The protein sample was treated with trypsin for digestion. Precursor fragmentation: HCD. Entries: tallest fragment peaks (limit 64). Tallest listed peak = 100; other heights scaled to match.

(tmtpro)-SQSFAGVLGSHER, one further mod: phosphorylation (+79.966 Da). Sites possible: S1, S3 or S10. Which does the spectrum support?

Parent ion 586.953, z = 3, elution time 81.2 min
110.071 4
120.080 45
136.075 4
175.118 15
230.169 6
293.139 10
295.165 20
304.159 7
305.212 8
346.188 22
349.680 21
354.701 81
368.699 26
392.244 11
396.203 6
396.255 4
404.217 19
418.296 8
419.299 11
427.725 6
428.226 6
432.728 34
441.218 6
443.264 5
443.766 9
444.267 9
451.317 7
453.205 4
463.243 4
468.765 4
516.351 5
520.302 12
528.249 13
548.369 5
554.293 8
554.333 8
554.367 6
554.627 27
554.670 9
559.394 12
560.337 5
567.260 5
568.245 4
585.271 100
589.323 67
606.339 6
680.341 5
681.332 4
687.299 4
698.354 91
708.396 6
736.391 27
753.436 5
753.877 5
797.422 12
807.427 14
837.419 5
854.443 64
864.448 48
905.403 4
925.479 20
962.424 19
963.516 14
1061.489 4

With the modification on S3 there is a fit to b1 at 392.244 and b2 at 520.302; with it on S1 there is not. Take y5 at 585.271, y6 at 698.354 and y8 at 854.443: this evidence fits S3 and not S10. S3 carries the modification: (tmtpro)-SQS(ph)FAGVLGSHER.

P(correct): 0.98
Ion assignments: {"y5": 585.27, "y6": 698.35, "b3-98": 589.32, "y8": 854.44, "b6-98": 864.45, "immonium F": 120.08, "b4-98": 736.39, "y6^2": 349.68, "y9": 925.48, "b6": 962.42, "y1": 175.12, "b7-98": 963.52, "b5-98": 807.43, "y4": 528.25, "b2": 520.30, "y7": 797.42, "b1": 392.24, "y5^2": 293.14, "parent-98^3": 554.29, "cleaved tag": 305.21, "y2": 304.16, "y8^2+i": 428.23, "y3": 441.22, "y8^2": 427.73, "y5-18": 567.26, "y8-17": 837.42, "y6-18": 680.34, "immonium H": 110.07, "b5": 905.40, "y6-17": 681.33, "y9^2": 463.24, "y5-17": 568.25, "b7": 1061.49, "b3": 687.30}